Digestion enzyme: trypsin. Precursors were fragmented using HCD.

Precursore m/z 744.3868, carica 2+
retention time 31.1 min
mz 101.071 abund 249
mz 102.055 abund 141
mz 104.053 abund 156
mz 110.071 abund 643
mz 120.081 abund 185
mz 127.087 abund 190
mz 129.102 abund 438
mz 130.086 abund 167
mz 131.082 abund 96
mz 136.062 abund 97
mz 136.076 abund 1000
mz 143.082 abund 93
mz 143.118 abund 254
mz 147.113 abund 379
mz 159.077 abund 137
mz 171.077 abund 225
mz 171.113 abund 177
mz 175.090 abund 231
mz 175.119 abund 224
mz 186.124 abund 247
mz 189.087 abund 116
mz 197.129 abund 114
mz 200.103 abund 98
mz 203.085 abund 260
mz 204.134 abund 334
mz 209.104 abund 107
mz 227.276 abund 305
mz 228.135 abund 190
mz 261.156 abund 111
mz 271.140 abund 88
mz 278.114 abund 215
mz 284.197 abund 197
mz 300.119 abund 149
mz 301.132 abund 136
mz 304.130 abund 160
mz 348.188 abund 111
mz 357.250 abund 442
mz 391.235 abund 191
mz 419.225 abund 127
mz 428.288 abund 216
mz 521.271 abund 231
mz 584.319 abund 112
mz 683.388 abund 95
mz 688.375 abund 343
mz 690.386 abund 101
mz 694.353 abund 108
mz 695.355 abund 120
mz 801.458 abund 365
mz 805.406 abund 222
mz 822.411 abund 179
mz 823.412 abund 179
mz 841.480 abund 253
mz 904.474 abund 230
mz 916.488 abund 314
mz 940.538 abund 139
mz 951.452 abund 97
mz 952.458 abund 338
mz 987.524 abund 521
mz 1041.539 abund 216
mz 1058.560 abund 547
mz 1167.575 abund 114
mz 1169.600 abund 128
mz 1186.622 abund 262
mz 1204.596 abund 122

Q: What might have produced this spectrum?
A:
1. AMVQAADLGTNIQR (very strong, 99%)

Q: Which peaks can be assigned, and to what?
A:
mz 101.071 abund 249 imm. Q
mz 102.055 abund 141 unassigned
mz 104.053 abund 156 imm. M
mz 110.071 abund 643 unassigned
mz 120.081 abund 185 unassigned
mz 127.087 abund 190 unassigned
mz 129.102 abund 438 unassigned
mz 130.086 abund 167 unassigned
mz 131.082 abund 96 unassigned
mz 136.062 abund 97 unassigned
mz 136.076 abund 1000 unassigned
mz 143.082 abund 93 unassigned
mz 143.118 abund 254 unassigned
mz 147.113 abund 379 unassigned
mz 159.077 abund 137 unassigned
mz 171.077 abund 225 unassigned
mz 171.113 abund 177 unassigned
mz 175.090 abund 231 a2
mz 175.119 abund 224 y1
mz 186.124 abund 247 unassigned
mz 189.087 abund 116 unassigned
mz 197.129 abund 114 unassigned
mz 200.103 abund 98 unassigned
mz 203.085 abund 260 b2
mz 204.134 abund 334 unassigned
mz 209.104 abund 107 unassigned
mz 227.276 abund 305 unassigned
mz 228.135 abund 190 unassigned
mz 261.156 abund 111 unassigned
mz 271.140 abund 88 int QAA
mz 278.114 abund 215 unassigned
mz 284.197 abund 197 unassigned
mz 300.119 abund 149 unassigned
mz 301.132 abund 136 unassigned
mz 304.130 abund 160 unassigned
mz 348.188 abund 111 unassigned
mz 357.250 abund 442 unassigned
mz 391.235 abund 191 unassigned
mz 419.225 abund 127 unassigned
mz 428.288 abund 216 unassigned
mz 521.271 abund 231 y10-NH3++
mz 584.319 abund 112 unassigned
mz 683.388 abund 95 unassigned
mz 688.375 abund 343 y6
mz 690.386 abund 101 unassigned
mz 694.353 abund 108 unassigned
mz 695.355 abund 120 unassigned
mz 801.458 abund 365 y7
mz 805.406 abund 222 unassigned
mz 822.411 abund 179 unassigned
mz 823.412 abund 179 unassigned
mz 841.480 abund 253 unassigned
mz 904.474 abund 230 unassigned
mz 916.488 abund 314 y8
mz 940.538 abund 139 unassigned
mz 951.452 abund 97 unassigned
mz 952.458 abund 338 unassigned
mz 987.524 abund 521 y9
mz 1041.539 abund 216 y10-NH3
mz 1058.560 abund 547 y10
mz 1167.575 abund 114 b12-H2O
mz 1169.600 abund 128 y11-NH3
mz 1186.622 abund 262 y11
mz 1204.596 abund 122 unassigned

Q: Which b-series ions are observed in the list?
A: b2.

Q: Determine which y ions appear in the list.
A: y1, y6, y7, y8, y9, y10 and y11.